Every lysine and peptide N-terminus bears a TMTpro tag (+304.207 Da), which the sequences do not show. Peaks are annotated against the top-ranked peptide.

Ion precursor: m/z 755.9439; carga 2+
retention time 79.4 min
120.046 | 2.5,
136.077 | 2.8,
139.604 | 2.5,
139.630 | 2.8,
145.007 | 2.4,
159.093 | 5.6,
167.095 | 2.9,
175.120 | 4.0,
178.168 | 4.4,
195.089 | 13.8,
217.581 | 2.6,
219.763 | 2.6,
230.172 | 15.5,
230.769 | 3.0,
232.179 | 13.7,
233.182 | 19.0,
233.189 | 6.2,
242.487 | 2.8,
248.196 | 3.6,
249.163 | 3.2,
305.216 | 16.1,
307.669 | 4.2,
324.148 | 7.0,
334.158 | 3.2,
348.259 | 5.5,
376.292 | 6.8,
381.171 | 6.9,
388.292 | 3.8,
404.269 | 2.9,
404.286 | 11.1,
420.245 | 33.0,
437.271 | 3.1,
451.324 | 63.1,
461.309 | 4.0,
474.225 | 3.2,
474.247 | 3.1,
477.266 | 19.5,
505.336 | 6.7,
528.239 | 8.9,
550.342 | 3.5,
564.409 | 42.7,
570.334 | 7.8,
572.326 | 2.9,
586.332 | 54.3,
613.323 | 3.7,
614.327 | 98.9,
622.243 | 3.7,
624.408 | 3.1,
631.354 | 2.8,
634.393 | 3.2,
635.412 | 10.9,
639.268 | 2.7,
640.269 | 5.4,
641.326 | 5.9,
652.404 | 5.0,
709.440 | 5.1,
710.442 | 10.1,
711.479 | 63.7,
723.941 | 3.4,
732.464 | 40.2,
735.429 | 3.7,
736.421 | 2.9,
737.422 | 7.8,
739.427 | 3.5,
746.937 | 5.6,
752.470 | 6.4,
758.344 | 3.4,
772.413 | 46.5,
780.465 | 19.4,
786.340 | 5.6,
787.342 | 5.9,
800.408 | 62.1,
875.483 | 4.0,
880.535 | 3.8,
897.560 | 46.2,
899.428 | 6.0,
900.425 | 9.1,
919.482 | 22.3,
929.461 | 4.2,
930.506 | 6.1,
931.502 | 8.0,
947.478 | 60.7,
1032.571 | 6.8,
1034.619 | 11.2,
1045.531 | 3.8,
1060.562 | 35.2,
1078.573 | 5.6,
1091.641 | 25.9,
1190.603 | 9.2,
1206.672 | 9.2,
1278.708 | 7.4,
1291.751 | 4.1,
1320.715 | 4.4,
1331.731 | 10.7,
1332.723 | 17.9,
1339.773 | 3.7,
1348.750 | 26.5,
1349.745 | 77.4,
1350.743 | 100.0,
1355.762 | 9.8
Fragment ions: 451.324: y1 +K; 564.409: y2 +L; 711.479: y3 +F; 897.560: y4 +W; 1034.619: y5 +H; 1091.641: y6 +G; 420.245: b1 +D; 477.266: b2 +G; 614.327: b3 +H; 800.408: b4 +W; 947.478: b5 +F; 474.247: b5^2; 1060.562: b6 +L; 880.535: y4-NH3; 929.461: b5-H2O; 586.332: a3; 772.413: a4; 919.482: a5; 1032.571: a6; 746.937: p-H2O^2; 167.095: internal GH-CO; 195.089: internal GH; 324.148: internal HW; 334.158: internal WF; 381.171: internal GHW; 528.239: internal GHWF; 159.093: imm W; 305.216: intact tag
Best match: DGHWFLK
Confidence: firm, 99%
Also possible: none
Formula: C60[13C]14H109N13[15N]4O16
Bonds covered: 6 of 6
From protein: Disks large-associated protein 1 (Dlgap1, Q9D415)
Residues: 807-813
Stretches of unproven order: none

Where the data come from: The sample analysed here came from Mus musculus. The study examines how protein solubility changes in mouse neocortex during aging, profiling the insoluble proteome (insolubilome) as a readout of proteostasis. Neocortex tissue fractions from mice of different ages were labelled with 18-plex TMT, pooled and fractionated, so every run contains all conditions. Neocortex tissue fractions run on short gels, in-gel trypsin digestion, TMT 18-plex labelling, pooling, basic pH reverse phase fractionation, nano C18 LC-MS/MS (90 min gradient) in data-dependent HCD mode on an Orbitrap. Experimental condition: run type: fraction series; material: neocortex; fraction: basic pH fraction 20. Protein cleavage by trypsin. How were the spectra acquired? On Orbitrap Exploris 480, using HCD.